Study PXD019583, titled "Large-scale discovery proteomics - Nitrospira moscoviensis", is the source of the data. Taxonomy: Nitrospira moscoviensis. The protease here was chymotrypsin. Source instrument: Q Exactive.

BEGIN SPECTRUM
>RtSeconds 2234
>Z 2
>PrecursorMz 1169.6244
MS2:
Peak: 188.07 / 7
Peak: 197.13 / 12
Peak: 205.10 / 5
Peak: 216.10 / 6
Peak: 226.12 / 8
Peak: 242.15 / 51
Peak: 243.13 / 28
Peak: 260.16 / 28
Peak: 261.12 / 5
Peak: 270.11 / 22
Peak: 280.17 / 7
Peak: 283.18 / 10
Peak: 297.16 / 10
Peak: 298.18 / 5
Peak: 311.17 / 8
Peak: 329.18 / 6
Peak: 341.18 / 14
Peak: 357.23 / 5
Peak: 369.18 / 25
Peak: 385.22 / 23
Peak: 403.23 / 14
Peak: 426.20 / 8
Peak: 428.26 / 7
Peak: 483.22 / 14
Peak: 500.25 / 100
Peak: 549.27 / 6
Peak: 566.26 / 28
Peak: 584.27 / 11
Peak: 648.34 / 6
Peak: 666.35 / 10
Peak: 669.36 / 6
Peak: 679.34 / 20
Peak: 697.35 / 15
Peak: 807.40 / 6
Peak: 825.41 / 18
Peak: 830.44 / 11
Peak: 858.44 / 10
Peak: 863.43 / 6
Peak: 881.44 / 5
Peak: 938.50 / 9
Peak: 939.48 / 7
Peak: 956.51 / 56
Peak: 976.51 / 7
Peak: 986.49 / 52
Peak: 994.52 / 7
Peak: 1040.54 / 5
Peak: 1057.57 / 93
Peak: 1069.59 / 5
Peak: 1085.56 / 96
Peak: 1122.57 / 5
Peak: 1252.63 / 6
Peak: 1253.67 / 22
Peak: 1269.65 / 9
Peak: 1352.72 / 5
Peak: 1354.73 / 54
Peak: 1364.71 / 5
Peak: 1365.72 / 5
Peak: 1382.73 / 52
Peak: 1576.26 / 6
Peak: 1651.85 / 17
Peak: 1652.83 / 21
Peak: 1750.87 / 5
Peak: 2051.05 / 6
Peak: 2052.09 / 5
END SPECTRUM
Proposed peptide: RVEN(deam)GSTIQVPSLPGDVGGTIQL
ID confidence: 0.90
Other contenders: none
Modified residues: deamidation on N4
Formula: C100H168N28O36
Intensity explained: 74%
Cleavages seen: 9 of 22
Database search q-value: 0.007
Protein: Large ribosomal subunit protein bL21 (rplU, A0A0K2G982)
Fragment annotation: 260.16 y2 | 956.51 y10 | 1069.59 y11 | 1253.67 y13 | 385.22 b3 | 500.25 b4 | 858.44 b8 | 986.49 b9 | 1085.56 b10 | 1269.65 b12 | 1382.73 b13 | 1651.85 b16 | 242.15 y2-H2O | 243.13 y2-NH3 | 938.50 y10-H2O | 939.48 y10-NH3 | 483.22 b4-NH3 | 1252.63 b12-NH3 | 1364.71 b13-H2O | 1365.72 b13-NH3 | 357.23 a3 | 830.44 a8 | 1057.57 a10 | 1354.73 a13 | 197.13 internal-VP | 216.10 internal-GGT | 270.11 internal-PGD | 280.17 internal-PSL-H2O | 298.18 internal-PSL | 329.18 internal-GGTI | 369.18 internal-PGDV | 426.20 internal-PGDVG